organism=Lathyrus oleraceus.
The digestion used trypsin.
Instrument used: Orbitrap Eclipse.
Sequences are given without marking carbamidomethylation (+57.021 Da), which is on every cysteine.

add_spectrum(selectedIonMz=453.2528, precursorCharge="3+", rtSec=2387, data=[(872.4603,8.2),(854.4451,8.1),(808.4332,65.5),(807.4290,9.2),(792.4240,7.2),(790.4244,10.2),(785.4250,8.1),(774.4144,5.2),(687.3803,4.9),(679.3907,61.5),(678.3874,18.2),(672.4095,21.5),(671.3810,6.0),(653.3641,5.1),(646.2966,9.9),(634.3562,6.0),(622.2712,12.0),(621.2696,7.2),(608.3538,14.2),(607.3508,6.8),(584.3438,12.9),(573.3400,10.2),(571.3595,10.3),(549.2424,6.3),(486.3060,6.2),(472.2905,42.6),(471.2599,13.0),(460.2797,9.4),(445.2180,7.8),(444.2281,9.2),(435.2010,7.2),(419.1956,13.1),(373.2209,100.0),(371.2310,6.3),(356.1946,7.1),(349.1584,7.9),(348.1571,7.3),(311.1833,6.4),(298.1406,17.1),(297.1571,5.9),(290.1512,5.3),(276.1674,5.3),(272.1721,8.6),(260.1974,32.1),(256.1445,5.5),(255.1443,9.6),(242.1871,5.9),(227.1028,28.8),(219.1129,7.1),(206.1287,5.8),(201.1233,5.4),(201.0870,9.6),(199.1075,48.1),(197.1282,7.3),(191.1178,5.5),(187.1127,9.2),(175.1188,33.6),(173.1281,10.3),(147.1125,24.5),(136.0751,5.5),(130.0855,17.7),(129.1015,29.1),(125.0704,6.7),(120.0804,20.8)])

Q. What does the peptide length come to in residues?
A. 12 residues in total.

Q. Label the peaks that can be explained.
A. 175.1188 y(1) +R, 276.1674 y(2) +T, 373.2209 y(3) +P, 187.1127 y(3)++, 486.3060 y(4) +I, 573.3400 y(5) +S, 687.3803 y(6) +N, 774.4144 y(7) +S, 471.2599 b(4), 584.3438 b(5) +L, 671.3810 b(6) +S, 785.4250 b(7) +N, 872.4603 b(8) +S, 356.1946 y(3)-NH3, 653.3641 b(6)-H2O, 854.4451 b(8)-H2O

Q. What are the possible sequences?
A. KNDILSNSIPTR
Assignment confidence: high, 99%